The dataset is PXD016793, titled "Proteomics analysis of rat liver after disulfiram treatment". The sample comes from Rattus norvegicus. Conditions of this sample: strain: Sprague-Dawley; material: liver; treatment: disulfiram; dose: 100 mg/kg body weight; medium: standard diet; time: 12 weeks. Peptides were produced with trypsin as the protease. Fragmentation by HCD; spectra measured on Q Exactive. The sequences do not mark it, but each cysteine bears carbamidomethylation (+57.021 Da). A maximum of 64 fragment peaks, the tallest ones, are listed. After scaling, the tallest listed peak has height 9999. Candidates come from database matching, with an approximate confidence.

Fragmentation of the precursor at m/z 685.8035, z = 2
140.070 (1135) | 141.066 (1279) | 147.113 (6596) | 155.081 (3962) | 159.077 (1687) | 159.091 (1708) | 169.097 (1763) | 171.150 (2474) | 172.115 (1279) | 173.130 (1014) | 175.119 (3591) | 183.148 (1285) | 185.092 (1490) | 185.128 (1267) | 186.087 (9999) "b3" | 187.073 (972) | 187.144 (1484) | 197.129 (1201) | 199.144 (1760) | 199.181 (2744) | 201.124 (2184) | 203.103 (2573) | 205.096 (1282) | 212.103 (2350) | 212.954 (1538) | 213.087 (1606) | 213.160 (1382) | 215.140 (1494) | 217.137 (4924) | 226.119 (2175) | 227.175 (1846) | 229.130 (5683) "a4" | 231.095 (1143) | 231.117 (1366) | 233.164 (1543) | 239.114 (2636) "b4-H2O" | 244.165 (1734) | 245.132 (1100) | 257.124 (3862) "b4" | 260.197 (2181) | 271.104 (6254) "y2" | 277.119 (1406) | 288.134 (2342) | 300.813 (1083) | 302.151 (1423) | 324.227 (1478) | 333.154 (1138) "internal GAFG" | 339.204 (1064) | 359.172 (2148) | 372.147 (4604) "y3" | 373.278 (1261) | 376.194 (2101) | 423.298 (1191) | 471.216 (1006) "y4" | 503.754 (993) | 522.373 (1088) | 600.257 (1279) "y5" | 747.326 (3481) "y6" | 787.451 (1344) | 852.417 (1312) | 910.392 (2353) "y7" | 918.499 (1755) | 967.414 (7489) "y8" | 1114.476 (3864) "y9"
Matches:
  GAGAFGYFEVTHD (0.99)
Monoisotopic mass: 1369.5939 Da | Intensity explained: 37% | Bonds covered: 9 of 12 | Neutral mass: 1369.592 Da | Cleavage: one end was not made by the enzyme | Residues the ladder does not order: G1-G3, H12-D13